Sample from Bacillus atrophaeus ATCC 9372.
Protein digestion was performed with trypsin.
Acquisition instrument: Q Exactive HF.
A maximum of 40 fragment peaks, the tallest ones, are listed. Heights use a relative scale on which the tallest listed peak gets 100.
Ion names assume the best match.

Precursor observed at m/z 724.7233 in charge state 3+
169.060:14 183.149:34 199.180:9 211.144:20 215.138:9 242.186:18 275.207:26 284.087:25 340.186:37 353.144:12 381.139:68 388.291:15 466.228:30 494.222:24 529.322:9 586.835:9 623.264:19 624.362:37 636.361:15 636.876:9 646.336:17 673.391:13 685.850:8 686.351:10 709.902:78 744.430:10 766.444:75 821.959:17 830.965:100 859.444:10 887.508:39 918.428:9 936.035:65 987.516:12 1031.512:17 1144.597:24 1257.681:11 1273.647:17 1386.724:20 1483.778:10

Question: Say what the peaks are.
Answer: 275.21 y2; 388.29 y3; 529.32 y9²⁺; 586.84 y10²⁺; 709.90 y12²⁺; 766.44 y13²⁺; 830.97 y14²⁺; 887.51 y15²⁺; 936.04 y16²⁺; 624.36 y16³⁺; 821.96 y14-H2O²⁺; 169.06 b2-H2O; 284.09 b3-H2O; 381.14 b4-H2O; 494.22 b5-H2O; 623.26 b6-H2O; 183.15 internal-PL-CO; 211.14 internal-PL; 242.19 internal-LK; 340.19 internal-PLE

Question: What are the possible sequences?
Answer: EGDPLEIFVDRDGEVILKK
Match confidence: high